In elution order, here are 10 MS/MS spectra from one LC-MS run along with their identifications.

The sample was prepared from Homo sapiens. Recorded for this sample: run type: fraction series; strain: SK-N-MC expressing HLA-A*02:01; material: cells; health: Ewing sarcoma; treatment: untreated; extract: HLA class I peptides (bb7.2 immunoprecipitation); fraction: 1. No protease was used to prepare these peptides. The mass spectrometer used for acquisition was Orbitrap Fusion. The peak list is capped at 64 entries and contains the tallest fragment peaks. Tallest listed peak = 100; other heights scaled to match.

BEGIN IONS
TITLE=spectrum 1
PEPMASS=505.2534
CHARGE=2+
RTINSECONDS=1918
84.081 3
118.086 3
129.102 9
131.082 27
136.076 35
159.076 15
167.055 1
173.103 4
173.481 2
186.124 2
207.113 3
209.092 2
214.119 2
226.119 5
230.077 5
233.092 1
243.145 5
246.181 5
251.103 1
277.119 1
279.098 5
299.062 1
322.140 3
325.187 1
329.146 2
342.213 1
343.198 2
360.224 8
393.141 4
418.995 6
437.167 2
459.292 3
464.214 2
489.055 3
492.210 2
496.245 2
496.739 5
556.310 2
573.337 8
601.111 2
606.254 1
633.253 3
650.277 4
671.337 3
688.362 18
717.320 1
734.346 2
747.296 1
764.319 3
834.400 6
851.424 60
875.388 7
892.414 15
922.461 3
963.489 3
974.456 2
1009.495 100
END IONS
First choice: SAYDNVNKV
Posterior probability: 0.99
Alternative assignments: none in contention
Interpreted peaks:
118.086 → y1
246.181 → y2
360.224 → y3
459.292 → y4
573.337 → y5
688.362 → y6
851.424 → y7
922.461 → y8
159.076 → b2
322.140 → b3
437.167 → b4
650.277 → b6
764.319 → b7
892.414 → b8
342.213 → y3-H2O
343.198 → y3-NH3
556.310 → y5-NH3
671.337 → y6-NH3
834.400 → y7-NH3
633.253 → b6-NH3
747.296 → b7-NH3
875.388 → b8-NH3
131.082 → a2
496.245 → precursor-H2O++
496.739 → precursor-NH3++
1009.495 → precursor
186.124 → int(NV-CO)
214.119 → int(NV)
230.077 → int(DN)
243.145 → int(NK)
251.103 → int(YD-CO)
279.098 → int(YD)
329.146 → int(DNV)
393.141 → int(YDN)
492.210 → int(YDNV)
84.081 → imm. K-NH3
136.076 → imm. Y

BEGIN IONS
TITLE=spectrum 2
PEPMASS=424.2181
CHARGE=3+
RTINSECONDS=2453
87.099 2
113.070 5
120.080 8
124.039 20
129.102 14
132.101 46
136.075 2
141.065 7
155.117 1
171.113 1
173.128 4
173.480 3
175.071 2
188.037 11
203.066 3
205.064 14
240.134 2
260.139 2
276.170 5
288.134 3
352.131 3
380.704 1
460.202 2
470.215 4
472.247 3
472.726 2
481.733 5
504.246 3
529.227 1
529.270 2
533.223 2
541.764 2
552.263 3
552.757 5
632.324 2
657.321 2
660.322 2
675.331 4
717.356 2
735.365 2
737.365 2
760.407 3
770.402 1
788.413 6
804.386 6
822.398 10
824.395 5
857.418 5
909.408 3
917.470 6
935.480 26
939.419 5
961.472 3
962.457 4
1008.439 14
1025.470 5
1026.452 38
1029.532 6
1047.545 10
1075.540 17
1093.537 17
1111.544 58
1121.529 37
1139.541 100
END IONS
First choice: GM(+15.99)FKKESDSII
Posterior probability: 0.99
Alternative assignments: none in contention
Interpreted peaks:
132.101 → y1
205.064 → b2
352.131 → b3
737.365 → b6
824.395 → b7
939.419 → b8
470.215 → b8++
1026.452 → b9
1139.541 → b10
141.065 → b2-CH4SO
288.134 → b3-CH4SO
962.457 → b9-CH4SO
1008.439 → b9-H2O
1075.540 → b10-CH4SO
1121.529 → b10-H2O
1111.544 → a10
175.071 → int(SD-CO)
203.066 → int(SD)
276.170 → int(FK)
460.202 → int(KESD)
120.080 → imm. F

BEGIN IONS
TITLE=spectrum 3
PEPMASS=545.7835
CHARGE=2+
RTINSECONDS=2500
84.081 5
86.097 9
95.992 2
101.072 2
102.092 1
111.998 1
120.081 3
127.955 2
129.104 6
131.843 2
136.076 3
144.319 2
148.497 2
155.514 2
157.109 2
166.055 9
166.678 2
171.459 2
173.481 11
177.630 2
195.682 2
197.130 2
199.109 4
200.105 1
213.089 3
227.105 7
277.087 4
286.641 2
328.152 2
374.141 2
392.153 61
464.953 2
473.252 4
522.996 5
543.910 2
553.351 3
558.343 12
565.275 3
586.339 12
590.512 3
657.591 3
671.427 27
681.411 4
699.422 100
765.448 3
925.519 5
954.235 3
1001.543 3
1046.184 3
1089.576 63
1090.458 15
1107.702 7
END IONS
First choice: RTSQLIPEM(+15.99)
Posterior probability: 0.99
Alternative assignments: none in contention
Interpreted peaks:
166.055 → y1
392.153 → y3
473.252 → b4
586.339 → b5
699.422 → b6
925.519 → b8
277.087 → y2-H2O
328.152 → y3-CH4SO
374.141 → y3-H2O
681.411 → b6-H2O
558.343 → a5
671.427 → a6
199.109 → int(PE-CO)
227.105 → int(PE)
86.097 → imm. L/I
101.072 → imm. Q

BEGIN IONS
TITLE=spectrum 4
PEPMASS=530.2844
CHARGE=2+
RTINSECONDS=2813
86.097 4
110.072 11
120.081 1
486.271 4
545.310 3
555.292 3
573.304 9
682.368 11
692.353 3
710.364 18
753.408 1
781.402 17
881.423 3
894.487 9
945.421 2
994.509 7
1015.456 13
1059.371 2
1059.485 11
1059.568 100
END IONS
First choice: RLSESHALF
Posterior probability: 0.99
Alternative assignments: none in contention
Interpreted peaks:
486.271 → b4
573.304 → b5
710.364 → b6
781.402 → b7
894.487 → b8
555.292 → b5-H2O
692.353 → b6-H2O
545.310 → a5
682.368 → a6
753.408 → a7
1059.568 → precursor
86.097 → imm. L/I
110.072 → imm. H
120.081 → imm. F

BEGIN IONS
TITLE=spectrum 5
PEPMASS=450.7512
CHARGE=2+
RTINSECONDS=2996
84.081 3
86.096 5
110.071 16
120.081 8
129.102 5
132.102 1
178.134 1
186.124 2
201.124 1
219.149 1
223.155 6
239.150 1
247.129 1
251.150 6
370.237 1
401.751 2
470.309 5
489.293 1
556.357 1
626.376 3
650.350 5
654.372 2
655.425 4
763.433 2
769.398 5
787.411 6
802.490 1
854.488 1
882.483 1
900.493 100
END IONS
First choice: HLGKAFDI
Posterior probability: 0.98
Alternative assignments: none in contention
Interpreted peaks:
132.102 → y1
247.129 → y2
650.350 → y6
763.433 → y7
251.150 → b2
654.372 → b6
769.398 → b7
489.293 → b5-H2O
223.155 → a2
626.376 → a6
900.493 → precursor
84.081 → imm. K-NH3
86.096 → imm. L/I
110.071 → imm. H
120.081 → imm. F

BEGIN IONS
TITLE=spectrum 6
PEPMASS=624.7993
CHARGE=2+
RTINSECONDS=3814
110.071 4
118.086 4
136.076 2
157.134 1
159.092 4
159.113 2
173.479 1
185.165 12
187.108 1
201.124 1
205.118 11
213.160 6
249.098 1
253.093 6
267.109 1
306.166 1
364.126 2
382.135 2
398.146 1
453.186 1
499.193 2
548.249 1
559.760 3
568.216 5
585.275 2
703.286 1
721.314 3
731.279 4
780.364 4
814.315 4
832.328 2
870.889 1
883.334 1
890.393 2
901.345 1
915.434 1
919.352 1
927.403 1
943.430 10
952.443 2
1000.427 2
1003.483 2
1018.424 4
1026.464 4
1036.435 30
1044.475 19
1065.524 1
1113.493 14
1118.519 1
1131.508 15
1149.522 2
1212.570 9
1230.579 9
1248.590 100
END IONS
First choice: VIWEHDYTSV
Posterior probability: 0.99
Alternative assignments: none in contention
Interpreted peaks:
118.086 → y1
205.118 → y2
306.166 → y3
721.314 → y6
1036.435 → y8
1149.522 → y9
213.160 → b2
780.364 → b6
943.430 → b7
1044.475 → b8
1131.508 → b9
187.108 → y2-H2O
1018.424 → y8-H2O
1026.464 → b8-H2O
1113.493 → b9-H2O
185.165 → a2
915.434 → a7
1248.590 → precursor
249.098 → int(EH-H2O)
253.093 → int(HD)
267.109 → int(EH)
364.126 → int(EHD-H2O)
382.135 → int(EHD)
453.186 → int(WEH)
568.216 → int(WEHD)
110.071 → imm. H
136.076 → imm. Y
159.092 → imm. W

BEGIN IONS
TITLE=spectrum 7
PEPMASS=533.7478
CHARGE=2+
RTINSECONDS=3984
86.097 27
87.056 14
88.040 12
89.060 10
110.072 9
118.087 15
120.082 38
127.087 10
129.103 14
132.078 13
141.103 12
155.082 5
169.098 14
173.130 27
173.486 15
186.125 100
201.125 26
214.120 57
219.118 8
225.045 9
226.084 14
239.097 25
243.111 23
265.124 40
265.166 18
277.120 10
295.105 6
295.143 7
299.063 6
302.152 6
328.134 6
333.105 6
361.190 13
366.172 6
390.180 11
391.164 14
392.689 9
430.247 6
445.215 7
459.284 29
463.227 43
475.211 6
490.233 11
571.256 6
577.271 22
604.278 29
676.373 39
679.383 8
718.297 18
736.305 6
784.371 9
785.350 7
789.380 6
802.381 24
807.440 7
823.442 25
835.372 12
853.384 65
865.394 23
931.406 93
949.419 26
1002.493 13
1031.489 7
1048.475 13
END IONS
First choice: NVFENPTM(+15.99)V
Posterior probability: 0.99
Alternative assignments: none in contention
Interpreted peaks:
118.087 → y1
265.124 → y2
366.172 → y3
463.227 → y4
577.271 → y5
853.384 → y7
214.120 → b2
361.190 → b3
490.233 → b4
604.278 → b5
802.381 → b7
949.419 → b8
201.125 → y2-CH4SO
445.215 → y4-H2O
789.380 → y7-CH4SO
835.372 → y7-H2O
784.371 → b7-H2O
785.350 → b7-NH3
931.406 → b8-H2O
87.056 → a1
186.125 → a2
277.120 → int(FE)
391.164 → int(FEN)
120.082 → imm. F

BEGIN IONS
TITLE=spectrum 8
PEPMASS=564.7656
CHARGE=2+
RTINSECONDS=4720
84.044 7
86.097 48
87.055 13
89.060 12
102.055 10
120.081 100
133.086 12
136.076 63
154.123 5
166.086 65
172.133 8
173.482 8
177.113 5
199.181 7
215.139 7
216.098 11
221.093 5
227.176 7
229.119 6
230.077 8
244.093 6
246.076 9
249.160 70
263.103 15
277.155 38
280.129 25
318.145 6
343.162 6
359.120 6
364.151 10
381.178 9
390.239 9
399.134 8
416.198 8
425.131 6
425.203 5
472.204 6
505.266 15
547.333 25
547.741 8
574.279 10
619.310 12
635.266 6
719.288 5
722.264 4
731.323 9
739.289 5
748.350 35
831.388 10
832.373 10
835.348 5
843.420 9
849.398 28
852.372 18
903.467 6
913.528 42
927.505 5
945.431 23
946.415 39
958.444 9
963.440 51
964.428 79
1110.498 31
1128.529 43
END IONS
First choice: YILDNETNF
Posterior probability: 0.99
Alternative assignments: none in contention
Interpreted peaks:
166.086 → y1
280.129 → y2
381.178 → y3
739.289 → y6
852.372 → y7
277.155 → b2
390.239 → b3
505.266 → b4
619.310 → b5
748.350 → b6
849.398 → b7
963.440 → b8
263.103 → y2-NH3
364.151 → y3-NH3
722.264 → y6-NH3
835.348 → y7-NH3
731.323 → b6-NH3
831.388 → b7-H2O
832.373 → b7-NH3
945.431 → b8-H2O
946.415 → b8-NH3
249.160 → a2
199.181 → int(IL-CO)
216.098 → int(TN)
227.176 → int(IL)
229.119 → int(LD)
230.077 → int(DN)
244.093 → int(NE)
343.162 → int(LDN)
359.120 → int(DNE)
472.204 → int(LDNE)
84.044 → imm. E-H2O
86.097 → imm. L/I
87.055 → imm. N
102.055 → imm. E
120.081 → imm. F
136.076 → imm. Y

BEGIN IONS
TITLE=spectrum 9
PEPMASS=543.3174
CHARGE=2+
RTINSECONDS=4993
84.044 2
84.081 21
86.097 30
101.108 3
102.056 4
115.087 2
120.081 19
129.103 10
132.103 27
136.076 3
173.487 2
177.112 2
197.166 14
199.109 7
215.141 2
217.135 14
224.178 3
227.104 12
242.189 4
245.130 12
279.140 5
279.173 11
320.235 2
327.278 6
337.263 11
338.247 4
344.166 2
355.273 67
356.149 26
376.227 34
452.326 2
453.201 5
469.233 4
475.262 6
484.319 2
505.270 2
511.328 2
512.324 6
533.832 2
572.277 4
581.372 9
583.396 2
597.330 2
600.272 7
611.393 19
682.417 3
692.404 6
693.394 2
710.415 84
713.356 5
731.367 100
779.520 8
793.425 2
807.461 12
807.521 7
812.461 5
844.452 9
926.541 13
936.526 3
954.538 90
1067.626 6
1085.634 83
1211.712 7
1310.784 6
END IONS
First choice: KLLPEEPFL
Posterior probability: 0.99
Alternative assignments: none in contention
Interpreted peaks:
132.103 → y1
279.173 → y2
376.227 → y3
505.270 → y4
731.367 → y6
844.452 → y7
242.189 → b2
355.273 → b3
452.326 → b4
581.372 → b5
710.415 → b6
807.461 → b7
954.538 → b8
713.356 → y6-H2O
224.178 → b2-H2O
337.263 → b3-H2O
338.247 → b3-NH3
692.404 → b6-H2O
693.394 → b6-NH3
936.526 → b8-H2O
101.108 → a1
327.278 → a3
682.417 → a6
926.541 → a8
1085.634 → precursor
199.109 → int(PE-CO)
217.135 → int(PF-CO)
227.104 → int(PE)
245.130 → int(PF)
356.149 → int(PEE)
453.201 → int(PEEP)
469.233 → int(LPEE)
600.272 → int(PEEPF)
84.044 → imm. E-H2O
84.081 → imm. K-NH3
86.097 → imm. L/I
102.056 → imm. E
120.081 → imm. F
Likely co-fragmented peptide: RLLEVPVM(+15.99)L/2 at m/z 543.32, with y2 279.140, y4 475.262, b4 512.324, b5 611.393, b7 807.521

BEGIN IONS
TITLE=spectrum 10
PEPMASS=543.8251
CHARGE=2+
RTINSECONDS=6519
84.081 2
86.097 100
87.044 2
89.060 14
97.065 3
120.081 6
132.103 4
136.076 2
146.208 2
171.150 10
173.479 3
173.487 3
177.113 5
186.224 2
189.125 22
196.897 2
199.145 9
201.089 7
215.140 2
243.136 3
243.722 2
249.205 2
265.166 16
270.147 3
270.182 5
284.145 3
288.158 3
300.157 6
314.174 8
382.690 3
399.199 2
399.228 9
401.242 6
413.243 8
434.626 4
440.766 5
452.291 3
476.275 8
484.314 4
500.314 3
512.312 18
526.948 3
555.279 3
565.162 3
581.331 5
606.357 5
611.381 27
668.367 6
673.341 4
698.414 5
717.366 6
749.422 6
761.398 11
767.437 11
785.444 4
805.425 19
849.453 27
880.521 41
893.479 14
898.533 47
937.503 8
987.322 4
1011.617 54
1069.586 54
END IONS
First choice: VVAELVSSLLG
Posterior probability: 0.99
Alternative assignments: none in contention
Interpreted peaks:
189.125 → y2
476.275 → y5
199.145 → b2
270.182 → b3
399.228 → b4
512.312 → b5
611.381 → b6
698.414 → b7
785.444 → b8
898.533 → b9
1011.617 → b10
767.437 → b8-H2O
880.521 → b9-H2O
171.150 → a2
484.314 → a5
201.089 → int(AE)
215.140 → int(EL-CO)
243.136 → int(EL)
270.147 → int(SSL-H2O)
288.158 → int(SSL)
300.157 → int(VAE)
314.174 → int(AEL)
401.242 → int(SSLL)
413.243 → int(VAEL)
86.097 → imm. L/I